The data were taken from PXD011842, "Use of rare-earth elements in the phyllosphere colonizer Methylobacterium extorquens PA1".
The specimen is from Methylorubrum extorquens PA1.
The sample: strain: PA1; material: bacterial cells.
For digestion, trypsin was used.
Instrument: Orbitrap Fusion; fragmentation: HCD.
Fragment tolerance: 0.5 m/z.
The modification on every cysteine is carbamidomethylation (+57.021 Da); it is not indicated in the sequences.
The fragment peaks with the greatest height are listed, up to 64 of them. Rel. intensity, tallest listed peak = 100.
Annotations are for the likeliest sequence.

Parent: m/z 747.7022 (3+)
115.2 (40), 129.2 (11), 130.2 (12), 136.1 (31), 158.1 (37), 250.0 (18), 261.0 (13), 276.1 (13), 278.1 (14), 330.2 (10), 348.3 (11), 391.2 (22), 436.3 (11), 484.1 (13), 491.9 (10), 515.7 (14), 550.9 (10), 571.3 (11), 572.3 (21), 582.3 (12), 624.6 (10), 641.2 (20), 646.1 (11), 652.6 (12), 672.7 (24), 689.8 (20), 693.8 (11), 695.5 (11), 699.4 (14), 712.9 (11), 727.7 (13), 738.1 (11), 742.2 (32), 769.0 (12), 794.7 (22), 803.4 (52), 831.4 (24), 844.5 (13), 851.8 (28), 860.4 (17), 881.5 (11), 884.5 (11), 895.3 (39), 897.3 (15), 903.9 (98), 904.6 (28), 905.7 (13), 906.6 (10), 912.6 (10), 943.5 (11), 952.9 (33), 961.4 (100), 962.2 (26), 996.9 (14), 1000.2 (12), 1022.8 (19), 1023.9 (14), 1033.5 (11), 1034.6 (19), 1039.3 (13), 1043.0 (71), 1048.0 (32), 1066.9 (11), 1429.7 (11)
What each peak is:
mz,ion
330.2,y6(2+)
571.3,y10(2+)
672.7,y12(2+)
803.4,y14(2+)
860.4,y15(2+)
903.9,y16(2+)
961.4,y17(2+)
1043.0,y18(2+)
695.5,y18(3+)
158.1,b1
436.3,b3
550.9,b9(2+)
1048.0,b18(2+)
129.2,y1-H2O
130.2,a1 or y1-NH3
136.1,imm(Y)
Plausible peptides:
  [+43.0058]-NYDSNNFSDLKQINKGNVK - 50%
  anything else - 50%
Precursor neutral mass: 2240.085 Da